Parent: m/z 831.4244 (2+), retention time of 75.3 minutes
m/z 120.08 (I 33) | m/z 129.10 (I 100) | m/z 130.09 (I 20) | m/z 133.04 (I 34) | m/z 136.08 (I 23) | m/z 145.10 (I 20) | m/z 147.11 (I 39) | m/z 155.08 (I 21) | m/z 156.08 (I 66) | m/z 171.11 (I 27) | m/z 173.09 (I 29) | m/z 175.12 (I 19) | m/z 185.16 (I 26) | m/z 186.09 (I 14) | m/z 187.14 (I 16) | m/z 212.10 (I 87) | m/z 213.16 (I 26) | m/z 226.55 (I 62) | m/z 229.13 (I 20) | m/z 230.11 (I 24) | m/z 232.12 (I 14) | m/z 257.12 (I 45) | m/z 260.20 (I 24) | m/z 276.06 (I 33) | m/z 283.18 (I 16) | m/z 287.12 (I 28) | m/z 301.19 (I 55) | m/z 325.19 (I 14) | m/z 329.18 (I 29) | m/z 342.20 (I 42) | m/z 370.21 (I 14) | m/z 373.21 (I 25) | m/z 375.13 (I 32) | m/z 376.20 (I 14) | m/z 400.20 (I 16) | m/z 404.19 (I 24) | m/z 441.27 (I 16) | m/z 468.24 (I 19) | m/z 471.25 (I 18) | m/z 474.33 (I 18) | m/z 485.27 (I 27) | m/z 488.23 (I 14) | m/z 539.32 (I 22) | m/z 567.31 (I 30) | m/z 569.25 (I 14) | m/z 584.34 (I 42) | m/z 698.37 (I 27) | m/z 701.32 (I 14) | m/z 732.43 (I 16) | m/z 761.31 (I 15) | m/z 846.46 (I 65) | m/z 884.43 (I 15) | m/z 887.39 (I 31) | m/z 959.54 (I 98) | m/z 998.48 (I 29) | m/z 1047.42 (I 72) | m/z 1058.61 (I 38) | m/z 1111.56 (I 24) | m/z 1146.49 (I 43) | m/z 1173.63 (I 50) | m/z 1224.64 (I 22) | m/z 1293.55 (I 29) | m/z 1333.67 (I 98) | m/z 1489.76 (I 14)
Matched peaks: 129.10 = y(1)-H2O, 130.09 = y(1)-NH3, 133.04 = Imm-C(cam), 145.10 = a(2), 147.11 = y(1), 155.08 = b(2)-H2O, 173.09 = b(2), 212.10 = b(3)-H2O, 230.11 = b(3), 260.20 = y(2), 301.19 = a(4), 329.18 = b(4), 375.13 = int(VC(+57.02)D), 846.46 = y(7), 959.54 = y(8), 1058.61 = y(9), 1173.63 = y(10), 1333.67 = y(11), 1489.76 = y(13)
Putative peptide: ATGVC(+57.02)DVLNEETILK (99%)
Modifications: carbamidomethylation on C5
Precursor error: +0.0 ppm
Intensity explained: 43%
Bonds covered: 9 of 14
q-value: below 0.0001
Protein: Adenosylhomocysteinase (Ferpe_0375, H9UAH2)
Residues: 263-277
Protein's organism: Fervidobacterium pennivorans
Measured neutral mass: 1660.834 Da
Cleavage: one end was not made by the enzyme

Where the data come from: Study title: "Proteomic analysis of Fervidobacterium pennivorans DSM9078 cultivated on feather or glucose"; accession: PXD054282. Material from Fervidobacterium pennivorans DSM 9078 was analysed. Conditions of this sample: strain: DSM 9078; genome: CP003260. Peptides were produced with trypsin as the protease. Mass spectrometer: Orbitrap Exploris 480.